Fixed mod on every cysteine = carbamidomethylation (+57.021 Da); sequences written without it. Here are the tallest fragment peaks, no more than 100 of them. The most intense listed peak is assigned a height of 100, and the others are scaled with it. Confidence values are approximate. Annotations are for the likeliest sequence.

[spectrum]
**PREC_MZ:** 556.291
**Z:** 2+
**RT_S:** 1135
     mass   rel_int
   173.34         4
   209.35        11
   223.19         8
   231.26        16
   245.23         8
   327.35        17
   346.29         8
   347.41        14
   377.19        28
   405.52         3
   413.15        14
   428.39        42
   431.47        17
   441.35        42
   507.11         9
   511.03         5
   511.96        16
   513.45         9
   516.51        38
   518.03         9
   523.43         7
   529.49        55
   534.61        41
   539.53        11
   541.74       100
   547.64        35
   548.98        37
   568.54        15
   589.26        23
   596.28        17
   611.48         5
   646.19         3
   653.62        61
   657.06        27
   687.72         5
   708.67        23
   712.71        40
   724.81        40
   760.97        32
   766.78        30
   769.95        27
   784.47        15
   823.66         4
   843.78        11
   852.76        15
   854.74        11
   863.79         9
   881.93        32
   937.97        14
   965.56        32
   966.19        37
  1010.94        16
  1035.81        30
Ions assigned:
b2 231.26
y5(2+) 327.35
b3 346.29
a4 431.47
y7(2+) or b4-18 441.35
y4 516.51
p-18(2+) 547.64
b5 596.28
y5 653.62
y6 766.78
b7 852.76
y7 881.93
b8 965.56
y8 1010.94
Candidate sequences:
1. TEDLHQQLK 99%
Modifications: none | Elemental formula: C47H78N14O17 | Monoisotopic mass: 1110.5669 Da | Matched intensity: 32% | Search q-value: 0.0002 | Neutral mass: 1110.567 Da

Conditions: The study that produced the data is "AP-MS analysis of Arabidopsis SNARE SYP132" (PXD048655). The sample material stems from Arabidopsis thaliana. The digestion used trypsin. Spectra were recorded on LTQ Orbitrap Elite using CID fragmentation. Low-resolution MS/MS; allow 0.5 m/z on fragment masses.